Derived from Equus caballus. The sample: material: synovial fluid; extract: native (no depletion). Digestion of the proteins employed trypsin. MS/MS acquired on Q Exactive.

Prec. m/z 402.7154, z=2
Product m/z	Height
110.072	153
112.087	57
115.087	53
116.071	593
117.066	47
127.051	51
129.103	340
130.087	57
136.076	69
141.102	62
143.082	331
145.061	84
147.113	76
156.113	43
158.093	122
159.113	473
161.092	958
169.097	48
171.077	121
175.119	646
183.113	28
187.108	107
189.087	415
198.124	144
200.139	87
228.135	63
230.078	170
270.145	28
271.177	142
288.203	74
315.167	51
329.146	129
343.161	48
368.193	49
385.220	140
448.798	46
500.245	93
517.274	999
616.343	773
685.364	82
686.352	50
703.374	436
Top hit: TSVDNLR
Probability: 99%
Calculated mass: 803.4137 Da
Protein match: Serpin family A member 3 (SERPINA3, F6ZLR1)
Residues: 92-98
Stretches of unproven order: D4-N5
Annotation: 112.09 [imm. R-NH3], 158.09 [y1-NH3], 159.11 [internal SV-CO], 161.09 [a2], 169.10 [internal SV-H2O], 171.08 [b2-H2O], 175.12 [y1], 187.11 [internal SV], 189.09 [b2], 200.14 [internal NL-CO], 228.14 [internal NL], 230.08 [internal DN], 270.15 [b3-H2O], 271.18 [y2-NH3], 288.20 [y2], 329.15 [internal VDN], 343.16 [internal DNL], 385.22 [y3-NH3], 500.25 [y4-NH3], 517.27 [y4], 616.34 [y5], 685.36 [y6-H2O], 686.35 [y6-NH3], 703.37 [y6]